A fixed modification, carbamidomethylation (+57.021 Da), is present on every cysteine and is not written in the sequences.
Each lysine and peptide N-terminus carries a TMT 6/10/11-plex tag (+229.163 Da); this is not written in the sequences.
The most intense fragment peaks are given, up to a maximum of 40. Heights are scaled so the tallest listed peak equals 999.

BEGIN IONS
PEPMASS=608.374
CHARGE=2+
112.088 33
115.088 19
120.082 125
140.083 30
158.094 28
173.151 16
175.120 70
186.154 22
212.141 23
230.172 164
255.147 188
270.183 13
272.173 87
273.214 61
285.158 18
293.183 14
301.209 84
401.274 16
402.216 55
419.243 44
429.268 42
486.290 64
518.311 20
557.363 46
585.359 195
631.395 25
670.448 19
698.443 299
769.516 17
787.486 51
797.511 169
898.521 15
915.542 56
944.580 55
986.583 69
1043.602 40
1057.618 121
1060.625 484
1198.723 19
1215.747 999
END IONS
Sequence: AQGVLVFPR (confident, 99%)
Chemical formula: C54[13C]4H95N14[15N]O13
Theoretical neutral mass: 1214.7338 Da
Bonds covered: 8 of 8
Species: Cupriavidus necator
Precursor neutral mass: 1214.733 Da
Residues the ladder does not order: none
Ions assigned: precursor at 1215.747, b5 at 698.443, b4 at 585.359, y2-NH3 at 255.147, b6 at 797.511, tag ion at 230.172, Imm-F at 120.082, y2 at 272.173, b1 at 301.209, y1 at 175.120, b3 at 486.290, a1 at 273.214, y8 at 915.542, b7 at 944.580, y3-NH3 at 402.216, y7 at 787.486, a4 at 557.363, y3 at 419.243, b2 at 429.268, Imm-R-NH3 at 112.088, y1-NH3 at 158.094, y5 at 631.395, y4 at 518.311, a5 at 670.448, internal QGV at 285.158, a6 at 769.516, a2 at 401.274, y8-NH3 at 898.521, internal GVL at 270.183

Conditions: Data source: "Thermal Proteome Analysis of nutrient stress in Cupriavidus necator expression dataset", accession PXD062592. The biological material was derived from Cupriavidus necator H16. The protease here was trypsin. Acquisition instrument: Q Exactive. These are deconvoluted peaks, so an ion of higher charge, the precursor included, can appear at its 1+ m/z.